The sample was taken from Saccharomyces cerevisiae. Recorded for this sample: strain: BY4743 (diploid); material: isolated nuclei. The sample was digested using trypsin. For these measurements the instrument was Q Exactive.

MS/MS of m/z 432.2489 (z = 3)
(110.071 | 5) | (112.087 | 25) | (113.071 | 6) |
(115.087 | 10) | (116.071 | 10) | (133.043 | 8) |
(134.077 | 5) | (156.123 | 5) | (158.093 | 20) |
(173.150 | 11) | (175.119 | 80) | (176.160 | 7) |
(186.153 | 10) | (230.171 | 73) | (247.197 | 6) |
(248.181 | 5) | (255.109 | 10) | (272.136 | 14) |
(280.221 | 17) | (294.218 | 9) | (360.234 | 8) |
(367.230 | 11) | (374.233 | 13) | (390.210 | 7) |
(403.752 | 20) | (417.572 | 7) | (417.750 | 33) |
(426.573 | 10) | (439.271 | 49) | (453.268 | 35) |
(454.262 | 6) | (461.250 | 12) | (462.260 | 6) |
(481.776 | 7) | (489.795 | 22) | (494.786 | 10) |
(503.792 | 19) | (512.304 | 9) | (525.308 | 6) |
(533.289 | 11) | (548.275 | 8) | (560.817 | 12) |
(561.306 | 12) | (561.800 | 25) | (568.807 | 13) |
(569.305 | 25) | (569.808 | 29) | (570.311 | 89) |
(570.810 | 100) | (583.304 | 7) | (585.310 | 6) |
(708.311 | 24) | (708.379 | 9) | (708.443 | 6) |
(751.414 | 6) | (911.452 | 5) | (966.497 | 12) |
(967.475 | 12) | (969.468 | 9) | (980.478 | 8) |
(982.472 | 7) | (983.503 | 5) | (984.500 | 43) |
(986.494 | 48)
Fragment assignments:
mz,ion
175.119,y1 +R
390.210,y3 +TN
461.250,y4 +A
548.275,y5 +S
708.311,y6 +C(cam)
294.218,b1++ +(tmt)-K(tmt)
374.233,b2++ +C(cam)
417.750,b3++ +S
453.268,b4++ +A
503.792,b5++ +T
560.817,b6++ +N
158.093,y1-NH3
272.136,y2-NH3
494.786,b5-H2O++
426.573,precursor-NH3+++
112.087,immonium R-NH3
133.043,immonium C(cam)
230.171,cleaved tag
What it could be:
#1 (tmt)-K(tmt)C(cam)SATNR | 99%
Modified residues: a TMT 6/10/11-plex tag on the N-terminus, a TMT 6/10/11-plex tag on K1 and carbamidomethylation on C2 | Chemical formula: C47[13C]8H97N15[15N]2O16S | Monoisotopic mass: 1293.7229 Da | Mass error: +1.5 ppm | Intensity explained: 36%